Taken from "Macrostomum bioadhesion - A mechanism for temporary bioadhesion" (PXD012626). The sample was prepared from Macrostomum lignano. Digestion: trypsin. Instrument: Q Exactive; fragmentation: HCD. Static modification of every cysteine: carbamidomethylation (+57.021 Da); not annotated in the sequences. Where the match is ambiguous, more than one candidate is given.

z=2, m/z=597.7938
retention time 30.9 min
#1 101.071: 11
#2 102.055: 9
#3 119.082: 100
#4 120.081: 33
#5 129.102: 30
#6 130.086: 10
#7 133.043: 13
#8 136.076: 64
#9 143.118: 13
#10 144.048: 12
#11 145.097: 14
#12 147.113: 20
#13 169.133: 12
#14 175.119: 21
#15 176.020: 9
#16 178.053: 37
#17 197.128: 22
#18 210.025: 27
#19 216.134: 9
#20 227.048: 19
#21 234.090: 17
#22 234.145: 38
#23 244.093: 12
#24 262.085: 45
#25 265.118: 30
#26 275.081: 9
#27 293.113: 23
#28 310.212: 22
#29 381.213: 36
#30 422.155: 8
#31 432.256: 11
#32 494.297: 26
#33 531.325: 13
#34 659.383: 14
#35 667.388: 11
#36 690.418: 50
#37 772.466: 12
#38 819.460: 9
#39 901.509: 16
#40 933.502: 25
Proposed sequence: TCNEPVLFSK (prob. 99%)
PTMs: only the fixed ones | Chemical formula: C52H83N13O17S | Calculated monoisotopic mass: 1193.5751 Da | Error: -1.7 ppm | Matched intensity: 43% | Backbone bonds with an ion: 7 of 9 | Measured neutral mass: 1193.573 Da
Peaks accounted for: {"690.418": "y6+", "262.085": "b2+", "234.145": "y2+", "381.213": "y3+", "120.081": "F immonium", "129.102": "y1-H2O+", "494.297": "y4+", "933.502": "y8+", "310.212": "internal-PVL", "147.113": "y1+", "234.090": "a2+", "133.043": "C(cam) immonium", "130.086": "y1-NH3+", "102.055": "E immonium", "216.134": "y2-H2O+", "819.460": "y7+"}